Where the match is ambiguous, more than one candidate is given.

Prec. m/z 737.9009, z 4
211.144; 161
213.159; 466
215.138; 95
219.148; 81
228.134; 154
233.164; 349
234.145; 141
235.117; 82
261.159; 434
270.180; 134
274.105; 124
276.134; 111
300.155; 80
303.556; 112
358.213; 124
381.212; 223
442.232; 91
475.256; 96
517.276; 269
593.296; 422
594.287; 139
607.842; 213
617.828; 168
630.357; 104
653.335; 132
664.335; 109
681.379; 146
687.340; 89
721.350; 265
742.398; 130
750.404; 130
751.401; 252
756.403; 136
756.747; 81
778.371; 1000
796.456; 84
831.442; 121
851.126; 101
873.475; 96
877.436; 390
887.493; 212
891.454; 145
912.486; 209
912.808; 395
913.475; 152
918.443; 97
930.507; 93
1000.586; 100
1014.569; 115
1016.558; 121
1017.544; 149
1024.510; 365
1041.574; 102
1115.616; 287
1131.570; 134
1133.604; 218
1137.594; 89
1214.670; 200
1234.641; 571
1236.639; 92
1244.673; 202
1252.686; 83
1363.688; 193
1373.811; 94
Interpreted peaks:
234.145 → y2
381.212 → y3
593.296 → y5
664.335 → y6
721.350 → y7
778.371 → y8
877.436 → y9
1024.510 → y10
1137.594 → y11
1234.641 → y12
617.828 → y12++
1363.688 → y13
1016.558 → y19++
1133.604 → y21++
912.486 → y26+++
213.159 → b2
270.180 → b3
1017.544 → b10
211.144 → internal PL
228.134 → internal LN
233.164 → internal LF-CO
235.117 → internal PH
261.159 → internal LF
274.105 → internal GES
300.155 → internal LGE
358.213 → internal PLF
Top hit: VLGESPVPHTVLNLKEPLFVGGAPDFSK picked at isotope +1 [moderate, 80%] or VLGESPVPHTVLN[Deamidated]LKEPLFVGGAPDFSK [very weak, 5%] or other [very weak, 15%]
Deamidation and a 13C precursor both add about 1 Da.
Protein match: Agrin (AGRN, A0A3Q1LTY7) | Location: 1769-1796

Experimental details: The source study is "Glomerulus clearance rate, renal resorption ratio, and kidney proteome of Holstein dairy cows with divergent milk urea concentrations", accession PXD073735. Sample species: Bos taurus. Experimental condition: strain: German Holstein; material: kidney cortex and medulla; medium: total mixed ration, 15% crude protein. The protease used was trypsin. The data come from Q Exactive HF.